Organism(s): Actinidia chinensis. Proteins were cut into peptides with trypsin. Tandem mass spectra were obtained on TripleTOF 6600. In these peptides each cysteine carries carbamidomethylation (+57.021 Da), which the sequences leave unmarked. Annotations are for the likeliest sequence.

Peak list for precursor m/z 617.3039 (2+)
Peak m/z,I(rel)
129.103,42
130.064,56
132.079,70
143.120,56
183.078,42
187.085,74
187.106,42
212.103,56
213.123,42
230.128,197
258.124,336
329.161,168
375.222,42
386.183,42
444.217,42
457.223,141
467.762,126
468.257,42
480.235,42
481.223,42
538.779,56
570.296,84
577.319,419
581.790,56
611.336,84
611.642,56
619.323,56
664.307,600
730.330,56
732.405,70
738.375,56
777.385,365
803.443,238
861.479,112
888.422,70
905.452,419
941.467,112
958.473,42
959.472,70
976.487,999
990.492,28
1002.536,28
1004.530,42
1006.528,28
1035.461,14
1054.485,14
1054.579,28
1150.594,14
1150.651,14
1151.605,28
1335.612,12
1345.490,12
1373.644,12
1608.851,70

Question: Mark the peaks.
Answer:
664.307: y5
777.385: y6 +I
905.452: y7 +Q
976.487: y8 +A
581.790: y9^2 +W
258.124: b2 +AW
329.161: b3 +A
457.223: b4 +Q
570.296: b5 +I
730.330: b6 +C
888.422: y7-NH3
444.217: y7-H2O^2
958.473: y8-H2O
959.472: y8-NH3
480.235: y8-NH3^2
230.128: a2
386.183: WAQ internal

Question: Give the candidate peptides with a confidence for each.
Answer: AWAQICEISR
Match probability: 99%
Close rivals: none found

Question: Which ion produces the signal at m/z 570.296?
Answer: m/z 570.296 is identified as b5, representing the first 5 residues (AWAQI), charge 1+.